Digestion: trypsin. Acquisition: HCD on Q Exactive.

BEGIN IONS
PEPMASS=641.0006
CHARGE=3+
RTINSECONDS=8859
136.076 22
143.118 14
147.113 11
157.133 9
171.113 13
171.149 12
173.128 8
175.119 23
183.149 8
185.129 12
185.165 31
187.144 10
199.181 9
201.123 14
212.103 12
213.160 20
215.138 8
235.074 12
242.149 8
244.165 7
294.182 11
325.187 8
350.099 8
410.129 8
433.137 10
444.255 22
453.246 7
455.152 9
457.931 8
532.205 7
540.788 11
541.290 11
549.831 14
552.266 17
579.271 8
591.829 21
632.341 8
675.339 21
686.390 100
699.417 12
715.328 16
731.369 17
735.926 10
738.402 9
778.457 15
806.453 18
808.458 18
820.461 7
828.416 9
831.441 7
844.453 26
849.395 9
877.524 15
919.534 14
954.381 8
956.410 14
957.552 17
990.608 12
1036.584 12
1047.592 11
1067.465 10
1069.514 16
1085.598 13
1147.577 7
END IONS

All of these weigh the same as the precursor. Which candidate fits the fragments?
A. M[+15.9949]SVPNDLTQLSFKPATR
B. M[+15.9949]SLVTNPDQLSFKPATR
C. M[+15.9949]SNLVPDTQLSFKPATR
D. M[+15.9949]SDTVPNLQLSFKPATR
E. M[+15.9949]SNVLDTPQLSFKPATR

D: M[+15.9949]SDTVPNLQLSFKPATR. Matched b and y ions per candidate: 6 for A, 6 for B, 7 for C, 9 for D and 6 for E.

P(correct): 99%
Assignments:
175.119,y_1
235.074,b_2
325.187,internal PNL
350.099,b_3
433.137,b_4-H2O
444.255,y_4
453.246,internal PNLQ
532.205,b_5-H2O
686.390,y_12²⁺
735.926,y_13²⁺
806.453,y_7
919.534,y_8
1047.592,y_9